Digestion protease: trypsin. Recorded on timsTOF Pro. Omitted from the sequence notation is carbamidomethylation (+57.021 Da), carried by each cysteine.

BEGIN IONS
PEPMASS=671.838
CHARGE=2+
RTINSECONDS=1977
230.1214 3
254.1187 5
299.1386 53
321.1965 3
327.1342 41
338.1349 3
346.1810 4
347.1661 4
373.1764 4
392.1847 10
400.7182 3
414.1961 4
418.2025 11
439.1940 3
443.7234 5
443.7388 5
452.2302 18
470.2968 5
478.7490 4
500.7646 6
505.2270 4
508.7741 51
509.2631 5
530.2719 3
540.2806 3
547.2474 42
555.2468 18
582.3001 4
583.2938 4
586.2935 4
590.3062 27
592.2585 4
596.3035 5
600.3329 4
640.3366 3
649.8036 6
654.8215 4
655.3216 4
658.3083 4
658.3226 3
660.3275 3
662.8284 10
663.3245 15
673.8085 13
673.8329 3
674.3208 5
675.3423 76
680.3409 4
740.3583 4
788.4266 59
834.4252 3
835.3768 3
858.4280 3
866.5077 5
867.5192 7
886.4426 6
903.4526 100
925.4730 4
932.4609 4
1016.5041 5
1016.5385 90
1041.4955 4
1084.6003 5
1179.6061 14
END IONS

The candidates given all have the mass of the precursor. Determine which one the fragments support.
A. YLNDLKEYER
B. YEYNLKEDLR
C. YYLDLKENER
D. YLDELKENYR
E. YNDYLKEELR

C, YYLDLKENER. Ion types: b and y; matched: 2 for A, 2 for B, 13 for C, 4 for D and 2 for E.

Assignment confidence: near certain, 99%
Identified fragments:
903.4526: y7
1016.5385: y8
675.3423: y5
788.4266: y6
299.1386: a2
508.7741: y8^2
547.2474: y4
327.1342: b2
590.3062: y9^2
452.2302: y7^2
555.2468: b4
663.3245: prec-NH3^2
1179.6061: y9
418.2025: y3
392.1847: int(YLD)
662.8284: prec-H2O^2
470.2968: int(LDLK)
925.4730: b7